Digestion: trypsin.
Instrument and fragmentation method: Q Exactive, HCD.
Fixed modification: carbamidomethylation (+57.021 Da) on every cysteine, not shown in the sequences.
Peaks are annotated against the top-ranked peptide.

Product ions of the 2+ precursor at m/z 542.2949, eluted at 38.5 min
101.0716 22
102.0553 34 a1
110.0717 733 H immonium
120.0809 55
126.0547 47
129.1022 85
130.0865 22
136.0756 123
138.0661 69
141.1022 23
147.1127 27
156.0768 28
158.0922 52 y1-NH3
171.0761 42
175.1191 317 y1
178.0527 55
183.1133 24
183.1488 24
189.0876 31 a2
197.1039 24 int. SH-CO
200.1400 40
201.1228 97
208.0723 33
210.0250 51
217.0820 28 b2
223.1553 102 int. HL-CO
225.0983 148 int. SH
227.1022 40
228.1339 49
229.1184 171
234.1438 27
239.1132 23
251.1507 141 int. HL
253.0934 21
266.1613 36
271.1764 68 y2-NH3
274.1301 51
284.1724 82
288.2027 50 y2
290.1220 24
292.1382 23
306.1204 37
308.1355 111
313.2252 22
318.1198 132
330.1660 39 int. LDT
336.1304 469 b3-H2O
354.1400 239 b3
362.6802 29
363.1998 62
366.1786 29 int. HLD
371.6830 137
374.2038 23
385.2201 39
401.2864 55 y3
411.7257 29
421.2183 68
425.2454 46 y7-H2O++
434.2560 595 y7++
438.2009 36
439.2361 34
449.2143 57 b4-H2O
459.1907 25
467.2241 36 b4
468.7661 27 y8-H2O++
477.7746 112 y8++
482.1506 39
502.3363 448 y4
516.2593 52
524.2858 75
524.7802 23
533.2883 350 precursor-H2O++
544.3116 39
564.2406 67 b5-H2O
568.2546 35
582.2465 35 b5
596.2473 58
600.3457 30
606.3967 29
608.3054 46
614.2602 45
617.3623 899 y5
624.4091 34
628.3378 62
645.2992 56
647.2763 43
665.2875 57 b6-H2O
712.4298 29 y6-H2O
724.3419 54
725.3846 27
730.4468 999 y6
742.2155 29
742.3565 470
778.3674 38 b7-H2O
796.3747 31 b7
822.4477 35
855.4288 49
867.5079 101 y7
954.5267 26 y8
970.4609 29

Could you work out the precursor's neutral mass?
Mass (neutral) 1082.575 Da, computed as (m/z − 1.00728) × 2.

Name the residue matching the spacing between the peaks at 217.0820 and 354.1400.
Gap of 137.0580 observed, consistent with residue mass 137.0589 for histidine (H).

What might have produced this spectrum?
ESHLDTLLR
Match probability: 99%
Apparently also in the isolation window: LDIPEMTHK/2 at m/z 542.28, with y1 147.1127, b2 229.1184, y2 284.1724, y3 385.2201, y4 516.2593, y5 645.2992, y6 742.3565, y8 970.4609